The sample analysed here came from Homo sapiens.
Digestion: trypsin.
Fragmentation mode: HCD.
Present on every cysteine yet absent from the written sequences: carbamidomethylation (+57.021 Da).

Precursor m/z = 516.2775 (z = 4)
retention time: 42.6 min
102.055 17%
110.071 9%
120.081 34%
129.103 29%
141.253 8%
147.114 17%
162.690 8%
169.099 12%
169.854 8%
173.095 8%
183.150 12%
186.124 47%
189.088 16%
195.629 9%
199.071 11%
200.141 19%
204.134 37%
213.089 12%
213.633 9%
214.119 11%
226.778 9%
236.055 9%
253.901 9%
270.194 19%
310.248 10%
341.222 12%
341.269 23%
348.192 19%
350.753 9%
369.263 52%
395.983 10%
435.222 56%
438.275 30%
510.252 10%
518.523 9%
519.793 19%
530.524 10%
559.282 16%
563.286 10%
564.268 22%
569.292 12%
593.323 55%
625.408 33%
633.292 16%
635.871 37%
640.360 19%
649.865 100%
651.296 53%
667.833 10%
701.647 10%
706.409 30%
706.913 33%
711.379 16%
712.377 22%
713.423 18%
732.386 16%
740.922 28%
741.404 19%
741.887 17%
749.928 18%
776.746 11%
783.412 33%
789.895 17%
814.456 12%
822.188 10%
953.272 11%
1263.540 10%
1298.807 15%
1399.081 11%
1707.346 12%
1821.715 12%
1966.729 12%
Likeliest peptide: RLVPDSDVRFLLSESGSGK 0.99
Elemental formula: C89H148N26O30
Theoretical neutral mass: 2061.0855 Da
Precursor mass error: -2.2 ppm
Bond coverage: 12 of 18
Source protein: Hexokinase-1 (HK1, P19367)
Residues: 433-451
Organism: Homo sapiens
Observed mass: 2061.081 Da
Residues whose order the peaks leave open: R1-L2, P4-D7, V8-R9, G16-S17
Fragment annotation: 102.055 [imm. E], 120.081 [imm. F], 129.103 [y1-H2O], 147.114 [y1], 186.124 [y2-H2O], 204.134 [y2], 213.089 [int(PD)], 270.194 [b2], 341.269 [a3], 348.192 [y4], 369.263 [b3], 435.222 [y5], 519.793 [b9++], 564.268 [y6], 593.323 [b10++], 633.292 [y7-H2O], 640.360 [y12++], 649.865 [b11++], 651.296 [y7], 706.409 [b12++], 706.913 [b12++ isotope], 732.386 [y14-H2O++], 740.922 [b13-H2O++], 741.404 [b13-NH3++], 749.928 [b13++], 783.412 [b7], 789.895 [y15-H2O++], 814.456 [b14++]